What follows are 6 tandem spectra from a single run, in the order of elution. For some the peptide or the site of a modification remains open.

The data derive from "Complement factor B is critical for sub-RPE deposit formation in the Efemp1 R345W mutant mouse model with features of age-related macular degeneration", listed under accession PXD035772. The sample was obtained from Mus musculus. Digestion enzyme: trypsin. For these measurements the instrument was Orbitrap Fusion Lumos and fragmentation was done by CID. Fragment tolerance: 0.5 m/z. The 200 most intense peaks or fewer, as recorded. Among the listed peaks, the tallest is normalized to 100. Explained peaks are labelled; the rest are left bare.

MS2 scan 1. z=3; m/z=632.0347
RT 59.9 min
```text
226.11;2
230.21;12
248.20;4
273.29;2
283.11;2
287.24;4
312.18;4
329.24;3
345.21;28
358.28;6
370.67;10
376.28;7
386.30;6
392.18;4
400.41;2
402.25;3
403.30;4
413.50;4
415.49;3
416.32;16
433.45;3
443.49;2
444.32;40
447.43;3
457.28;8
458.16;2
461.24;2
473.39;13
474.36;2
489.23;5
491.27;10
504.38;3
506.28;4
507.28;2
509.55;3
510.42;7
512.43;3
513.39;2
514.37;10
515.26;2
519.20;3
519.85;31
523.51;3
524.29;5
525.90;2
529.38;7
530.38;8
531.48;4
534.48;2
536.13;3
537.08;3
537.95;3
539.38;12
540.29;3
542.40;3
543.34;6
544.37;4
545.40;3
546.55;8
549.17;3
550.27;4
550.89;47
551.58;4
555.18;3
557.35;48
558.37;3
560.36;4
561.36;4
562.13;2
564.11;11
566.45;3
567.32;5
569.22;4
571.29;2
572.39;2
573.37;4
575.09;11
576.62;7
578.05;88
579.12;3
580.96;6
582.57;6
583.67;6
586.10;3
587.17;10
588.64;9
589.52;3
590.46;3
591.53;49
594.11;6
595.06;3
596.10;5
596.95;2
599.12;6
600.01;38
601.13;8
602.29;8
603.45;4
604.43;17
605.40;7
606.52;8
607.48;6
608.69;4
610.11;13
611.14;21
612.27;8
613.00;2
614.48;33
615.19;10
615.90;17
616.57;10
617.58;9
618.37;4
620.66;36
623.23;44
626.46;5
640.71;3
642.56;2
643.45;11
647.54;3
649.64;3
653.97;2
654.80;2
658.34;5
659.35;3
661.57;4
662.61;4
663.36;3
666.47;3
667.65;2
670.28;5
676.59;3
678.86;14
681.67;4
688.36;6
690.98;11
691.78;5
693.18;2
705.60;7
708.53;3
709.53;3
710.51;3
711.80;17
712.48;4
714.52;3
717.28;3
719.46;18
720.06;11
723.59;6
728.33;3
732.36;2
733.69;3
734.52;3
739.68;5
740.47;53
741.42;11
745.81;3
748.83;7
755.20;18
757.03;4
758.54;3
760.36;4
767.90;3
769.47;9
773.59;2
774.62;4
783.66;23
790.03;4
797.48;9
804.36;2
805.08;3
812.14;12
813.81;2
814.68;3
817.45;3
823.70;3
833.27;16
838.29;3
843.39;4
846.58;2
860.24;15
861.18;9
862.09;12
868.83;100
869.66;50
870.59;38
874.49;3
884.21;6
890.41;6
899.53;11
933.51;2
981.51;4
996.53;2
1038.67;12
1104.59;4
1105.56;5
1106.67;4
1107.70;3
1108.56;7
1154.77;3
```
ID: unidentified

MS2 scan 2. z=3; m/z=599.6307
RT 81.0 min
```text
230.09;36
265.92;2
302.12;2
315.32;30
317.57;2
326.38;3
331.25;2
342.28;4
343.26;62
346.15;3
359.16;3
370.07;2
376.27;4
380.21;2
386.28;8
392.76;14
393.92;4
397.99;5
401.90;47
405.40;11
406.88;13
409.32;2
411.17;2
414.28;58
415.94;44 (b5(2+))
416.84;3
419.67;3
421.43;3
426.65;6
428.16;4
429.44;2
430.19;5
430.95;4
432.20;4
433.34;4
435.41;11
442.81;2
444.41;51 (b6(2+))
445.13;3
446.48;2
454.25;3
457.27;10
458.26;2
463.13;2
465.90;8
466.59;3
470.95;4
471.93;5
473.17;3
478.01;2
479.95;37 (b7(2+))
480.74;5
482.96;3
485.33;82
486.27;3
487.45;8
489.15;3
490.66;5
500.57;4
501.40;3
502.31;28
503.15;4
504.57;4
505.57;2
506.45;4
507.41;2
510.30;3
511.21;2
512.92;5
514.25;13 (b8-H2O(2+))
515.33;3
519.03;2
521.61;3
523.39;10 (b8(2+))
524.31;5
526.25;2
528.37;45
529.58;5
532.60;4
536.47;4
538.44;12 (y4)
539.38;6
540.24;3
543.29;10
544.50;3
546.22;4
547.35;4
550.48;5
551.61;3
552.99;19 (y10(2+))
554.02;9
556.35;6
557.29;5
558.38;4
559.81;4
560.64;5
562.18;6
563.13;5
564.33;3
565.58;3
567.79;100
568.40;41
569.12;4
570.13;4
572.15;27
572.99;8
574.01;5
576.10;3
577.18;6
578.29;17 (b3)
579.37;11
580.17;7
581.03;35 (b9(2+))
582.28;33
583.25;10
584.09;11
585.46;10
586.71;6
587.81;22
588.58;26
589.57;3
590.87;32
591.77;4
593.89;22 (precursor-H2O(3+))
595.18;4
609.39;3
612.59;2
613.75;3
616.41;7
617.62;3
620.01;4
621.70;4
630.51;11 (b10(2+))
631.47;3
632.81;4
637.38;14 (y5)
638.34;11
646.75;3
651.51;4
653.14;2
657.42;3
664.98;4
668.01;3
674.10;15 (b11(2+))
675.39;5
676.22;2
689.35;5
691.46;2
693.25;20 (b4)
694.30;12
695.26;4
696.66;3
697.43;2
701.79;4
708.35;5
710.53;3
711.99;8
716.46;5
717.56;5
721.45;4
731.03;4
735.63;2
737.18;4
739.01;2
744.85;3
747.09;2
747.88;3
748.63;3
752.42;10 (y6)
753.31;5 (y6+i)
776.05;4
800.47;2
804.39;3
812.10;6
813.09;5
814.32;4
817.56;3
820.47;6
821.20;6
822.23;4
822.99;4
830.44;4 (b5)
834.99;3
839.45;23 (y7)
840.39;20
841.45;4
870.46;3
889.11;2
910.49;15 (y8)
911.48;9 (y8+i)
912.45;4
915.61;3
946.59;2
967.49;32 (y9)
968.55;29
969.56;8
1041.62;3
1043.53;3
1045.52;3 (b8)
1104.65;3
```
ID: (tmt)-GTW(kyn)DHGASDVSLYR
How sure: 0.85
Close rivals: something unlisted (0.15)

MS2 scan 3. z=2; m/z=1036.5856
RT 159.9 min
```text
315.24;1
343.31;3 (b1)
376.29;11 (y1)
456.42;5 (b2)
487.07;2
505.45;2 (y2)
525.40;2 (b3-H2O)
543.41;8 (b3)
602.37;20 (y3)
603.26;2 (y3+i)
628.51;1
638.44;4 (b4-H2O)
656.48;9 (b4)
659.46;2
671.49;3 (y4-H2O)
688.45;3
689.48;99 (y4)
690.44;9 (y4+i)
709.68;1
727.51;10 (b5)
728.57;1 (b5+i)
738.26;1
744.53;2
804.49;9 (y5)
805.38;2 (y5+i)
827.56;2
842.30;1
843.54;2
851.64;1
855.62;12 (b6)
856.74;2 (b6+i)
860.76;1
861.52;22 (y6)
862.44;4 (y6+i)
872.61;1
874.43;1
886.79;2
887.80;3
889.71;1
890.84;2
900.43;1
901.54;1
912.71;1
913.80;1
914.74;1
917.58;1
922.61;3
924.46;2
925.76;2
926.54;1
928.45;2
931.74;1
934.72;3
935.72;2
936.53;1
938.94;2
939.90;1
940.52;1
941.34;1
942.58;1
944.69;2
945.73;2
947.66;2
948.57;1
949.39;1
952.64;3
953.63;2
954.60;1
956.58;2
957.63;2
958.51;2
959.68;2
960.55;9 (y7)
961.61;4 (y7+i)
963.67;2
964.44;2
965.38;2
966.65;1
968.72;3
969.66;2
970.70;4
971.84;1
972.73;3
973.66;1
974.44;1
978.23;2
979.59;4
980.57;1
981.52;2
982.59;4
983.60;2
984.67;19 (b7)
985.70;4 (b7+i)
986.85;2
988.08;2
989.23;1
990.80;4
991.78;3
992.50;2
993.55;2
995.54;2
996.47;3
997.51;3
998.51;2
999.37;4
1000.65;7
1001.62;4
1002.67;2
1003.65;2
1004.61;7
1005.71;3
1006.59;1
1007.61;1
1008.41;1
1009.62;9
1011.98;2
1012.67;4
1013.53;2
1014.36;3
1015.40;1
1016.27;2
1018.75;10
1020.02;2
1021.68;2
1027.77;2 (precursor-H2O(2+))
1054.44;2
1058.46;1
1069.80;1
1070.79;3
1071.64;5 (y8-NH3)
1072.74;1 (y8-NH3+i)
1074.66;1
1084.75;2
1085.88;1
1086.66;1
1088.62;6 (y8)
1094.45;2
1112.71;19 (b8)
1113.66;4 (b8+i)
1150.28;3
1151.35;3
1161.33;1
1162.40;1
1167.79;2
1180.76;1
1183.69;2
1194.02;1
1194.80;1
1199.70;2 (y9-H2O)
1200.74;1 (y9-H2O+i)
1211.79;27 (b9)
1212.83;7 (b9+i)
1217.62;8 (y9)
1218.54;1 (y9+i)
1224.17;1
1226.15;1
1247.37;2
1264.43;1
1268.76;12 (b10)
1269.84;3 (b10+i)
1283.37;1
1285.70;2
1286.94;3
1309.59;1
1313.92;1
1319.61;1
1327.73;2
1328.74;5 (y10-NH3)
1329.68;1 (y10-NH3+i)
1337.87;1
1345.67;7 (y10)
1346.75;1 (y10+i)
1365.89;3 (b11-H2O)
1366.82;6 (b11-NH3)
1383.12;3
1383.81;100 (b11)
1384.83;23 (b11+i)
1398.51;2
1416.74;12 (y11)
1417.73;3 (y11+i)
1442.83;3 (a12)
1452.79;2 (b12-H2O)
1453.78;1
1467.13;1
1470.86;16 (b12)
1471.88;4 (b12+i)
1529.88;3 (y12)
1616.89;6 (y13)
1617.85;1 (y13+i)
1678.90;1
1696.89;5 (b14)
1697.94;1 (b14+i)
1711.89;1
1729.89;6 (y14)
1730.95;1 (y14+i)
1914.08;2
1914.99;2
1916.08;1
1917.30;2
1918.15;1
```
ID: (tmt)-ILSLAQEQVGN(deam)SPEK(tmt)
How sure: 0.99

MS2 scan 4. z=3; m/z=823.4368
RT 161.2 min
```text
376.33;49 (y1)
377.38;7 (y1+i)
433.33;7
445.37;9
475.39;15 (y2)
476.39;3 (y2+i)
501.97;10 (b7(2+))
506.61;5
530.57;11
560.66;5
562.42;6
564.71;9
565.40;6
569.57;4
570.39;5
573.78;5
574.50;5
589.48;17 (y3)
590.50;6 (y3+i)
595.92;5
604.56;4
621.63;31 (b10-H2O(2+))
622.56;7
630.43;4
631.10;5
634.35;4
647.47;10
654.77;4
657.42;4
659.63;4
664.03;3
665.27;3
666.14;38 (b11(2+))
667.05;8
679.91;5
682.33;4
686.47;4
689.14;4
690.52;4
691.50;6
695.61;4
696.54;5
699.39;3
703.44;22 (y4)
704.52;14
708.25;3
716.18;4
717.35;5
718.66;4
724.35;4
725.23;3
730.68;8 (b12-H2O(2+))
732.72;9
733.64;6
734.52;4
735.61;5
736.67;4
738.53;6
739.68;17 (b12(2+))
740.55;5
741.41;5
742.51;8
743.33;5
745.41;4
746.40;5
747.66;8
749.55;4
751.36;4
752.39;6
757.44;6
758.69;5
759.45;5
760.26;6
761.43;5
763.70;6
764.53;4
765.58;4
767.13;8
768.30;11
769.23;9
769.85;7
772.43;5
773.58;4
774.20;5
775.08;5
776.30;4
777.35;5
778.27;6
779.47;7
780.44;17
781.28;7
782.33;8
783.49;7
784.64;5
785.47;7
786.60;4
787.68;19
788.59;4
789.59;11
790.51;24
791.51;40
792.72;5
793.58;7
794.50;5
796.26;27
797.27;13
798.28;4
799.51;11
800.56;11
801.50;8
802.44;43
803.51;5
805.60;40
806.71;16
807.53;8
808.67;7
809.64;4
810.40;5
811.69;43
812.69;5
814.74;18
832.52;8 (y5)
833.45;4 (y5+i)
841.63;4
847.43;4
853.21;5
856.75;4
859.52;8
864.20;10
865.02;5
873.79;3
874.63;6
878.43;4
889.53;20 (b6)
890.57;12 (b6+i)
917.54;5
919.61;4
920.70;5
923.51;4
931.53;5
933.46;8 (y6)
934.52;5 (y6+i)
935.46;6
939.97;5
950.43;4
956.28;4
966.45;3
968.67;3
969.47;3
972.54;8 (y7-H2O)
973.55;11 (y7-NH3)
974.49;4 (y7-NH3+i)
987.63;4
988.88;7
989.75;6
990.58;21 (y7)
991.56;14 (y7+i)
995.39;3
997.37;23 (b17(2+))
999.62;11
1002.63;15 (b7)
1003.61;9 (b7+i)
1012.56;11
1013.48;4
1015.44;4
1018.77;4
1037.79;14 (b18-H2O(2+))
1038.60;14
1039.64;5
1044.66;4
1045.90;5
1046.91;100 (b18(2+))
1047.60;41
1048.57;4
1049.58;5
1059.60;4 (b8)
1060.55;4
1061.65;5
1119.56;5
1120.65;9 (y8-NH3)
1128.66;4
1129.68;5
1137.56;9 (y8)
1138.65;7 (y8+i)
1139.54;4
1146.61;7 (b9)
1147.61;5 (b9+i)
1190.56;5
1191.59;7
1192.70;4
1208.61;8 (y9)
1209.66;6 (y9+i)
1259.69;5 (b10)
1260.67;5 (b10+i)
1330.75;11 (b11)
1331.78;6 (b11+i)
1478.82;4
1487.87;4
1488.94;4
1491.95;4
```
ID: (tmt)-TEC(cam)AVVLGSLAM(ox)GTENNVK(tmt) picked at isotope +1
How sure: 0.99

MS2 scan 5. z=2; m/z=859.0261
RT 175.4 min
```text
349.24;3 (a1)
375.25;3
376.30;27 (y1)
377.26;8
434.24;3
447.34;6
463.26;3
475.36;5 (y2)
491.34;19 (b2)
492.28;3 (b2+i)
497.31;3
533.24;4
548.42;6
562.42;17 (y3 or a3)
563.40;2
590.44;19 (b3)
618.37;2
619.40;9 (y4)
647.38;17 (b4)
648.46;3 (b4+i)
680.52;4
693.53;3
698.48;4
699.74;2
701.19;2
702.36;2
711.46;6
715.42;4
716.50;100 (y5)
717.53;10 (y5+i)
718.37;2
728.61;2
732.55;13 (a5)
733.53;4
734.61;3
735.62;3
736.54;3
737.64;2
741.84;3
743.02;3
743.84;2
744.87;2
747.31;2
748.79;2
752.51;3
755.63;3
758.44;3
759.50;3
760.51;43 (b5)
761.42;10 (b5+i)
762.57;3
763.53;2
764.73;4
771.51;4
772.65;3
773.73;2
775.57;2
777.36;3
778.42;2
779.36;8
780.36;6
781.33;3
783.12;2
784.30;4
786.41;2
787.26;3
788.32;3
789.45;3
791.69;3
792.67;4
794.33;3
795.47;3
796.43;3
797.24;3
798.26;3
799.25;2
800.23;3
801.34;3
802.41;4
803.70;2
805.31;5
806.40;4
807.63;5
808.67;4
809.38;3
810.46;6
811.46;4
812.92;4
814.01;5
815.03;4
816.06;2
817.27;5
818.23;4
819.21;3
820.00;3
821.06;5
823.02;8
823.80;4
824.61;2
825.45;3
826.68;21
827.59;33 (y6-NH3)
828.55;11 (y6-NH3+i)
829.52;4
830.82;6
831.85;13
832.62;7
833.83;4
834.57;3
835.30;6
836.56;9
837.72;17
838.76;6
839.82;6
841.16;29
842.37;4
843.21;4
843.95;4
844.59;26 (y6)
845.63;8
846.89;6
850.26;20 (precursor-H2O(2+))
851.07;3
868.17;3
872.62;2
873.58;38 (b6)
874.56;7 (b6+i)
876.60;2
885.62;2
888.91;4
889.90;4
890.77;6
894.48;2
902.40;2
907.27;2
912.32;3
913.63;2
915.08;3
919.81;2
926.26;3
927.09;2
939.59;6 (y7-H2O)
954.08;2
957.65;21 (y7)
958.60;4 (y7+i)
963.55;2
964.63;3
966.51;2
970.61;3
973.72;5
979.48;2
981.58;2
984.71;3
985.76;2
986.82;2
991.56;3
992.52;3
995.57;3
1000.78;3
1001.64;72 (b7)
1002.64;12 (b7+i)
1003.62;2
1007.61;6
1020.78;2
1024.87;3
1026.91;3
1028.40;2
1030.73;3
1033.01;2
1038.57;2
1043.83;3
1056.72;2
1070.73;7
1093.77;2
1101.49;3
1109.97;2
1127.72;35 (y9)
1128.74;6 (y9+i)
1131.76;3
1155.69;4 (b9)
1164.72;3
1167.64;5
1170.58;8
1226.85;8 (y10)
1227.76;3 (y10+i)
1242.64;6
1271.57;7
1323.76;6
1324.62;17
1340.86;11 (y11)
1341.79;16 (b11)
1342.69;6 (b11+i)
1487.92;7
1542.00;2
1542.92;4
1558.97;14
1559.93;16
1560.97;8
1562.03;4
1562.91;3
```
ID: (tmt)-FNVGLIQPGSVK(tmt)
How sure: 0.99

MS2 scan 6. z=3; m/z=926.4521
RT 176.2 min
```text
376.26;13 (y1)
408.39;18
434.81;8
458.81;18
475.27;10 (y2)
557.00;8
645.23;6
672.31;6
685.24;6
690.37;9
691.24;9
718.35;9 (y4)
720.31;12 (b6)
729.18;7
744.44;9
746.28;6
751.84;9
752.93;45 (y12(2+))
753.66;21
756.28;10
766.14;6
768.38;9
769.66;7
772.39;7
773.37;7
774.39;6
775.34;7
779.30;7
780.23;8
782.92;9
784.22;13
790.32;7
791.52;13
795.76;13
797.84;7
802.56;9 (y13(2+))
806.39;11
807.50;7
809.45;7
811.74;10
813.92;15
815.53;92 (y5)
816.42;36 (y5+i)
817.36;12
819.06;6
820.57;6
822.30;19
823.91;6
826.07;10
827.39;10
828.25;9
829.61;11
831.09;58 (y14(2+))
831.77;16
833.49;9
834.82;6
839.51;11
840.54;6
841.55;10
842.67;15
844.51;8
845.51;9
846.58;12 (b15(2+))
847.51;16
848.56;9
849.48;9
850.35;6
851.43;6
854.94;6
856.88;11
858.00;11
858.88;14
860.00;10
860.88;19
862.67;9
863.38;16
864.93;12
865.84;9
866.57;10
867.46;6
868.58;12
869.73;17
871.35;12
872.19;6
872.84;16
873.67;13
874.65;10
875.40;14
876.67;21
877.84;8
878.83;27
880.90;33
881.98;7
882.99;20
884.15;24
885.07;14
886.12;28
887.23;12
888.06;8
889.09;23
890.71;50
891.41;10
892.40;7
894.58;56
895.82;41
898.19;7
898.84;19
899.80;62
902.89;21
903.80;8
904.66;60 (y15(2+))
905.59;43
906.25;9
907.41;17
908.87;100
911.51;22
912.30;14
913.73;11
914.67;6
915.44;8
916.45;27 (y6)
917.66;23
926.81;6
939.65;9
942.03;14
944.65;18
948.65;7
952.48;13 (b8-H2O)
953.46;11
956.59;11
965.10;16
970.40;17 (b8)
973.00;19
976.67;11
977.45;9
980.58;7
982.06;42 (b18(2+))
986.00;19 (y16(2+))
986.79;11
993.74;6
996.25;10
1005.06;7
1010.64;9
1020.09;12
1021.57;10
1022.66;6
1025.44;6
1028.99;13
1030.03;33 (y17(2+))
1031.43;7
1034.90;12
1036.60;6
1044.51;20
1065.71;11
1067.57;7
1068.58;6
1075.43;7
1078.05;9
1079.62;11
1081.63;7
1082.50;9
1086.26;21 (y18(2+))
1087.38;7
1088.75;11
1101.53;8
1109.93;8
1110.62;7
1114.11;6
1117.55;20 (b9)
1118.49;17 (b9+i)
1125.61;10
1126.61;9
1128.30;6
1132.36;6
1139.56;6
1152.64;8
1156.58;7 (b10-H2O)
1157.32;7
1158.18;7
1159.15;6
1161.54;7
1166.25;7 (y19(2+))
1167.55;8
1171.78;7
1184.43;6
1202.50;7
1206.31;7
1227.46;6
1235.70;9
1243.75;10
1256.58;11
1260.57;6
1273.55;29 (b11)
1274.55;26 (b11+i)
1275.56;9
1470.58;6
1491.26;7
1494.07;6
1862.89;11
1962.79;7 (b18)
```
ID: STEEC(cam)LSYFGVSETTGLTPDQVK(tmt)
How sure: 0.99